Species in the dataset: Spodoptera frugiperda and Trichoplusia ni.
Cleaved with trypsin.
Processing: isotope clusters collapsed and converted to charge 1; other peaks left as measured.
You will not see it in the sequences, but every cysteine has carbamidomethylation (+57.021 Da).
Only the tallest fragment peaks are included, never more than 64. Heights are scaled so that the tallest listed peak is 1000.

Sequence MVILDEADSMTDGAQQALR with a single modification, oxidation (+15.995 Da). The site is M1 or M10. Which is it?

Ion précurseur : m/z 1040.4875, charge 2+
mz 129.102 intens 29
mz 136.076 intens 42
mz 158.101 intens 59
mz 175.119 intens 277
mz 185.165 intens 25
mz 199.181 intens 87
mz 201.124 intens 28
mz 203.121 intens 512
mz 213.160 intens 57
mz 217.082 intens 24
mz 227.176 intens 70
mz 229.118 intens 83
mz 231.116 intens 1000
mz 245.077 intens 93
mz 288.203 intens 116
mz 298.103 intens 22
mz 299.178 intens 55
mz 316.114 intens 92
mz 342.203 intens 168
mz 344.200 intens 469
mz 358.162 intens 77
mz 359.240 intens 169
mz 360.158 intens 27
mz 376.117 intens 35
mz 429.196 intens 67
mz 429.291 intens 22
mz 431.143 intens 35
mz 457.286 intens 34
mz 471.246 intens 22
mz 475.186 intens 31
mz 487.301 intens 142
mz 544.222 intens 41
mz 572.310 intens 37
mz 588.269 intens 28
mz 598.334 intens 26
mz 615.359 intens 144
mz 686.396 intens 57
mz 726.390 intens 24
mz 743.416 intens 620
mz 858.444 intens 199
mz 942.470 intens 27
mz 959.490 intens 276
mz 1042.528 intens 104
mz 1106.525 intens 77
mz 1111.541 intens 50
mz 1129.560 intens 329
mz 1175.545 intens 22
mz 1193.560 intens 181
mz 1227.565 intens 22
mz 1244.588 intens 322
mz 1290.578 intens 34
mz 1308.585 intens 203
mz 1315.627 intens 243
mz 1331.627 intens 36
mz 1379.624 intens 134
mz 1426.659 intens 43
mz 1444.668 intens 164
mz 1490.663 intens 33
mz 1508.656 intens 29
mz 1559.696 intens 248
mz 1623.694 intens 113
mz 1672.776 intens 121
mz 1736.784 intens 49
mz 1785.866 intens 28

The observation of b2 at 231.116, b3 at 344.200 and y12 at 1308.585 is consistent with M10 and inconsistent with M1. The site is M10: MVILDEADSM(ox)TDGAQQALR.

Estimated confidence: near certain, 99%
Annotation:
175.119,y1
185.165,int(VI-CO)
199.181,int(IL-CO)
201.124,int(LD-CO)
203.121,a2
213.160,int(VI)
217.082,int(TD)
227.176,int(IL)
229.118,int(LD)
231.116,b2
245.077,int(DE)
288.203,y2
298.103,int(DEA-H2O)
316.114,int(DEA)
342.203,int(ILD)
344.200,b3
358.162,int(LDE)
359.240,y3
429.196,int(LDEA)
429.291,a4
431.143,int(DEAD)
457.286,b4
471.246,y9-H2O(2+)
487.301,y4
572.310,b5
598.334,y5-NH3
615.359,y5
686.396,y6
726.390,y7-NH3
743.416,y7
858.444,y8
942.470,y9-NH3
959.490,y9
1042.528,y10-CH4SO
1106.525,y10
1129.560,y11-CH4SO
1175.545,y11-H2O
1193.560,y11
1244.588,y12-CH4SO
1290.578,y12-H2O
1308.585,y12
1315.627,y13-CH4SO
1379.624,y13
1444.668,y14-CH4SO
1490.663,y14-H2O
1508.656,y14
1559.696,y15-CH4SO
1623.694,y15
1672.776,y16-CH4SO
1736.784,y16
1785.866,y17-CH4SO